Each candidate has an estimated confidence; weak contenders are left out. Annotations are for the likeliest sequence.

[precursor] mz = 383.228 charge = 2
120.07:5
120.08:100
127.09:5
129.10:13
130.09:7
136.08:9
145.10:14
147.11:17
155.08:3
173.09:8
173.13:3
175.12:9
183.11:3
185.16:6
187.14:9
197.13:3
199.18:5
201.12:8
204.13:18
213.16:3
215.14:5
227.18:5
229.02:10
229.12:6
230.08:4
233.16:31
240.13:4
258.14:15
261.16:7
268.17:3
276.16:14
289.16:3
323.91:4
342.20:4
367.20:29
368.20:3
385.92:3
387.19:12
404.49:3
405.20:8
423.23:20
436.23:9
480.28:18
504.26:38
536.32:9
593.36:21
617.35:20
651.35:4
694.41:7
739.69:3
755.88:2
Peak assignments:
y_1	147.11
y_2	204.13
y_3	367.20
y_4	480.28
y_5	593.36
y_6	694.41
b_2	173.09
y_1-H2O	129.10
y_1-NH3	130.09
b_2-H2O	155.08
b_3-H2O	268.17
a_2	145.10
Y immonium	136.08
Leading candidate: ATLLYGK
Probability: 99%
Modifications: none | Chemical formula: C36H60N8O10 | Matched intensity: 29% | Backbone bonds with an ion: 6 of 6 | Taxon: Homo sapiens | Order taken from the database: none

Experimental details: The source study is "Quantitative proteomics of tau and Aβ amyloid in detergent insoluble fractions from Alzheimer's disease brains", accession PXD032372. The sample originates from Homo sapiens. The sample: material: frontal cortex; clinical group: Alzheimer's disease. Digestion was done with trypsin. Instrument = Orbitrap Eclipse; fragmentation = HCD.